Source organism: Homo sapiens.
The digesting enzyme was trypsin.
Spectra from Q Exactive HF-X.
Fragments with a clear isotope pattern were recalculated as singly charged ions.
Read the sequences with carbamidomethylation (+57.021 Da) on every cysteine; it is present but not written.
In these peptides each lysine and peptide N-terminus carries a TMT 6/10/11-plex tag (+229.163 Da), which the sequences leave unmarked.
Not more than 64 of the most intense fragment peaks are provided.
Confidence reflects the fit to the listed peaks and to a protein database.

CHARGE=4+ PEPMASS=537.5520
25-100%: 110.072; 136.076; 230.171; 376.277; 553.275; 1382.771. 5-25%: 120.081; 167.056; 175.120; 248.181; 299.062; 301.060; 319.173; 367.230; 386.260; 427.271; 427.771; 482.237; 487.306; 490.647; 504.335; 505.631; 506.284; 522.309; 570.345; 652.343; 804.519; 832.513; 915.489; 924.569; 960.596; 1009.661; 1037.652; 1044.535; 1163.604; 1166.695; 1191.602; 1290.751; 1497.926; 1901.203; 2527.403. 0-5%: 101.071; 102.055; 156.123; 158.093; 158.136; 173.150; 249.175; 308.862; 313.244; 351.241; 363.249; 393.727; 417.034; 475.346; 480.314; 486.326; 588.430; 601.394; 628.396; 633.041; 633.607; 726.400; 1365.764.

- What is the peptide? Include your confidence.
  KHEAIETDIVAYSGR
Posterior probability: 98%

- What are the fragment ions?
  imm. E	102.06
imm. H	110.07
imm. Y	136.08
y1-NH3	158.09
y1	175.12
whole tag	230.17
b4^3	308.86
y3	319.17
b3^2	427.27
y4	482.24
y5	553.28
y6	652.34
b4	924.57
a5	1009.66
b5	1037.65
b6	1166.70
b8	1382.77

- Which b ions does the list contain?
  b3, b4, b5, b6 and b8.

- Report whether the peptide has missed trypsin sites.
  1, on the C-terminal side of K1.